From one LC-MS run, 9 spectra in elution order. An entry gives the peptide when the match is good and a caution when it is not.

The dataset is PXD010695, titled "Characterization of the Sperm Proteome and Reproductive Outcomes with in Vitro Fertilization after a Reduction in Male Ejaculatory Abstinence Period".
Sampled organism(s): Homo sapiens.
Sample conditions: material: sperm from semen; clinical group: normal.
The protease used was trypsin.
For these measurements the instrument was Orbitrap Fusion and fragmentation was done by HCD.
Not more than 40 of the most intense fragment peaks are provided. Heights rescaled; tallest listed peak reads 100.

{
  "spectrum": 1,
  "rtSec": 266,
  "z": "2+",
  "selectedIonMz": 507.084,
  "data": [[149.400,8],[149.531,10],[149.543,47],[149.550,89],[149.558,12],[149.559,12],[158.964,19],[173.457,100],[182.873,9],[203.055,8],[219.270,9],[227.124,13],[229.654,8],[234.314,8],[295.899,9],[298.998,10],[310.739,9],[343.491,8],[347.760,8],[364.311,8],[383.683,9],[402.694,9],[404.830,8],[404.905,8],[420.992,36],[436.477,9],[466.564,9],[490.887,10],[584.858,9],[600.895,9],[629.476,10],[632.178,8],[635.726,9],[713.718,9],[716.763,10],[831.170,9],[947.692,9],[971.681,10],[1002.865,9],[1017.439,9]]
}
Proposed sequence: none found

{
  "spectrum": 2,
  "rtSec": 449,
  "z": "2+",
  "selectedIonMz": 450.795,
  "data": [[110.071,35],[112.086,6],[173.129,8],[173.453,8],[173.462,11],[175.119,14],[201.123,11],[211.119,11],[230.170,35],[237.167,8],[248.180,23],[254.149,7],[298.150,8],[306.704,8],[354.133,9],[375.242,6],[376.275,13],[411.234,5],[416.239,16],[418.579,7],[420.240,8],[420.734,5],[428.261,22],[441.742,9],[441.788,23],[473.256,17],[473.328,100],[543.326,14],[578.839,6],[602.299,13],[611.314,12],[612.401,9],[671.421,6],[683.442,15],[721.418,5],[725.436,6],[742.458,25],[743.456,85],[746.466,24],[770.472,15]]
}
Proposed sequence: unassigned

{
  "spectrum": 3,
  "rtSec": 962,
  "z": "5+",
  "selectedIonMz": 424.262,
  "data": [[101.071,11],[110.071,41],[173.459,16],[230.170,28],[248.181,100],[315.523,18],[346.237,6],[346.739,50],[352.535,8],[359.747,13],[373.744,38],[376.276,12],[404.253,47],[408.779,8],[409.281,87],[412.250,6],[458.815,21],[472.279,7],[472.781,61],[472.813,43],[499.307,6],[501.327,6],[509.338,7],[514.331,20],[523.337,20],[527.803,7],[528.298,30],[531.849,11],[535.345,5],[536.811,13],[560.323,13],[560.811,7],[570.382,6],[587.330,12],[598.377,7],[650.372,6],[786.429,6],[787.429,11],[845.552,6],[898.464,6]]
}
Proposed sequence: unidentified

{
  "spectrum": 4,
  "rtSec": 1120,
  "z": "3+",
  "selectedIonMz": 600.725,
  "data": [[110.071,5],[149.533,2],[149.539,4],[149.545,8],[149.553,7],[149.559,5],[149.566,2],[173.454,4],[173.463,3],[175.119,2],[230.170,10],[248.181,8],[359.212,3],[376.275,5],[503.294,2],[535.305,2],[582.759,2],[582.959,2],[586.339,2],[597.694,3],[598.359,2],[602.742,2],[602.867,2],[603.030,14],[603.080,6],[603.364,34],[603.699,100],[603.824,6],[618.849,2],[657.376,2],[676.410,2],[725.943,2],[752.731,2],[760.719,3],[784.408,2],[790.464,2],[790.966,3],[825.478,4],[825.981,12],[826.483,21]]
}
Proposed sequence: none found

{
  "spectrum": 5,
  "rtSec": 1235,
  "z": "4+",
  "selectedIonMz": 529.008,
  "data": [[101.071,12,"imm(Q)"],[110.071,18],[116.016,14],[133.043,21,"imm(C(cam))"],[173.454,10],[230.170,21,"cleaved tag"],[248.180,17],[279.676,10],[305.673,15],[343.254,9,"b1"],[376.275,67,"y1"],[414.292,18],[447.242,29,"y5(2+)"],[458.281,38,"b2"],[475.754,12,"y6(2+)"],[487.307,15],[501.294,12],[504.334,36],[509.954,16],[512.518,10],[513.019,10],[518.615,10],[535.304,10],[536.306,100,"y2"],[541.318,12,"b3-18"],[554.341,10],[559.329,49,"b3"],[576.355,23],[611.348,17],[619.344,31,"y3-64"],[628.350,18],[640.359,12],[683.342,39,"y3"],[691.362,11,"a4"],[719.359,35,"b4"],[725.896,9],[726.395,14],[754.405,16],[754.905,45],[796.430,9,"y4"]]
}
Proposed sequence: (tmt)-IDTC(cam)QGDSGGPLM(ox)C(cam)K(tmt) - almost certain, 99%

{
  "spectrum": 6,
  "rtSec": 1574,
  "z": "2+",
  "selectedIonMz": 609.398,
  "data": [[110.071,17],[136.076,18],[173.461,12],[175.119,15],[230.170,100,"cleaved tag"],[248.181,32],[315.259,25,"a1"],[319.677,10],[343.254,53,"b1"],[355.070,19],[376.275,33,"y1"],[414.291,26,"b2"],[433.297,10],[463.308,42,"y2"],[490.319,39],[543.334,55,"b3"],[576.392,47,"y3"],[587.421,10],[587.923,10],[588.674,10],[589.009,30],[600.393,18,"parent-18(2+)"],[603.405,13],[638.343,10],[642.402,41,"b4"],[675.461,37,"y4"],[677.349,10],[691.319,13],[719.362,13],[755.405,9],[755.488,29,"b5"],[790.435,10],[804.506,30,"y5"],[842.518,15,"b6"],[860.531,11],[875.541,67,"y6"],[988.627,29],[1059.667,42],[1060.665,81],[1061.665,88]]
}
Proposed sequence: (tmt)-LAEVLSK(tmt) - highly likely, 95%

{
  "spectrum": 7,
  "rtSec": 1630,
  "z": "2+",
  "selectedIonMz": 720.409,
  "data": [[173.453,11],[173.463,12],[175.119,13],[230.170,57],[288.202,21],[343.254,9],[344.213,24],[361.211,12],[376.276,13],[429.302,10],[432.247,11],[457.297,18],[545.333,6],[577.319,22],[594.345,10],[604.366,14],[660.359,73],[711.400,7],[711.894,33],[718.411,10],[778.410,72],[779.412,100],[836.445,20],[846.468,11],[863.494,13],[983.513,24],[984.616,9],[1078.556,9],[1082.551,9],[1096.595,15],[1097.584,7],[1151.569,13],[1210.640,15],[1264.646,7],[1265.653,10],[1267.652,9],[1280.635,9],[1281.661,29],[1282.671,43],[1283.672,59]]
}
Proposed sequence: unknown

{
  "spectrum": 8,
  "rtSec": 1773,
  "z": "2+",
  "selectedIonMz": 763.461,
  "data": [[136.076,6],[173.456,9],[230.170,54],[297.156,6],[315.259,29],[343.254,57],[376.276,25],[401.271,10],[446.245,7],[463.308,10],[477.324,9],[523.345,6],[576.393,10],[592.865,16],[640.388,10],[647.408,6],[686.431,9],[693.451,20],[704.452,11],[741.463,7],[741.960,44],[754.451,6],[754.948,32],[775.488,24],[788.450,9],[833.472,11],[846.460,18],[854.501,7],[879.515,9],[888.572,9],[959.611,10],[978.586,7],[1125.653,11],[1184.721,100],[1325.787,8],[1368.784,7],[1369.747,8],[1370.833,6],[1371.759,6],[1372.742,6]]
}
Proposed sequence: not identified

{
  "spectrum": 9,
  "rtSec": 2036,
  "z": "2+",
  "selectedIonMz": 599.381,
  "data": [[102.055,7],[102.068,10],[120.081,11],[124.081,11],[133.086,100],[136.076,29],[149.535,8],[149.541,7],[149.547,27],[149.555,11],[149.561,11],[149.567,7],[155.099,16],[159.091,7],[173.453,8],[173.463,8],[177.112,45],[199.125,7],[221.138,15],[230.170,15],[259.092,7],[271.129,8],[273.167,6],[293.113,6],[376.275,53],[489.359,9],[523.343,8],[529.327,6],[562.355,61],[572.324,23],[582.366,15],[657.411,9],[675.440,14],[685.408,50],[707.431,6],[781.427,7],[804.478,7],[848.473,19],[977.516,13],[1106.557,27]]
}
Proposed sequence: none found